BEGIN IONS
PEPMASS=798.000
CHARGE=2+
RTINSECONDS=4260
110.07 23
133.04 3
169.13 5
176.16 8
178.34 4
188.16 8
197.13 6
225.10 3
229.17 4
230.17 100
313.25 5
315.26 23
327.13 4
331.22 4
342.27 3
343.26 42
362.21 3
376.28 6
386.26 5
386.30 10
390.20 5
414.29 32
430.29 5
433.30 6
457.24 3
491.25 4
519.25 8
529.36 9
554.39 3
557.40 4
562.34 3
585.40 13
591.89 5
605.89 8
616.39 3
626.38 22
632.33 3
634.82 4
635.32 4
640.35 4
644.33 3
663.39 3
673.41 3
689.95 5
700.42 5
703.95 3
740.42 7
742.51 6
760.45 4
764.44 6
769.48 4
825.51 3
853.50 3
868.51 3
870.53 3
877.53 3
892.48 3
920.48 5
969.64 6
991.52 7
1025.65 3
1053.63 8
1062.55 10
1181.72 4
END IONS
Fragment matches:
376.28	y1
742.51	y5
969.64	y7
1181.72	y9
343.26	b1
414.29	b2
626.38	b4
853.50	b6
529.36	y3-NH3
315.26	a1
386.30	a2
825.51	a6
230.17	whole tag
Top candidate: (tmt)-LAPDVQVPAVK(tmt) (prob. 0.95)
Elemental formula: C68[13C]8H129N15[15N]2O19; Share of listed intensity explained: 51%; Cleavages seen: 5 of 10; Residues whose order the peaks leave open: P3-D4, V5-Q6, V7-V10
Likely interfering peptide: (tmt)-TVVSGSC(cam)AAHSLLITTEGK(tmt), charge 3, m/z 797.11; its peaks: b2 430.29, y2 433.30, y3 562.34, b4 616.39, y4 663.39, b5 673.41, b6 760.45, y5 764.44, y6 877.53, b7 920.48, b8 991.52, b9 1062.55

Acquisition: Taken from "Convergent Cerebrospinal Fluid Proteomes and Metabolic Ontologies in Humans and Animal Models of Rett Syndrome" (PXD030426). The study's record names Homo sapiens and Rattus norvegicus. Peptides were generated by digestion with trypsin. Acquisition: HCD on Orbitrap Fusion Lumos.